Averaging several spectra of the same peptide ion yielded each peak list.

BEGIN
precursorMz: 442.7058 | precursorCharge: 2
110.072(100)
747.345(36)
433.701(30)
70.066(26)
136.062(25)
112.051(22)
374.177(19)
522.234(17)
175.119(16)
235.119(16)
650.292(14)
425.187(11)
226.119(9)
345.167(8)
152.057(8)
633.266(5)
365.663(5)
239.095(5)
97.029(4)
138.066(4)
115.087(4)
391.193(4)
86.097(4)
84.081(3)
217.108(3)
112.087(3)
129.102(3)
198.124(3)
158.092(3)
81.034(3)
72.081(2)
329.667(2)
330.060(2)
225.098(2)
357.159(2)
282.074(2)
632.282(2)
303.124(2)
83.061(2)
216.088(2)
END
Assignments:
| m/z | ion |
|---|---|
| 175.119 | y1 |
| 391.193 | y3 |
| 522.234 | y4 |
| 650.292 | y5 |
| 747.345 | y6 |
| 374.177 | y6^2+ |
| 235.119 | b2 |
| 158.092 | y1-17 |
| 632.282 | y5-18 |
| 633.266 | y5-17 |
| 365.663 | y6-17^2+ |
| 217.108 | b2-18 |
| 345.167 | b3-18 |
| 433.701 | parent-18^2+ |
| 198.124 | int PQ-28 |
| 226.119 | int PQ |
| 357.159 | int PQM |
| 70.066 | imm. P |
| 110.072 | imm. H |
| 112.087 | imm. R-17 |
Peptide call: HPQMSER - 99%
Modifications: none; Calculated mass: 883.3970 Da; Order taken from the database: S5-E6

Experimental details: Sample species: Escherichia coli. For these spectra the fragmentation method was HCD.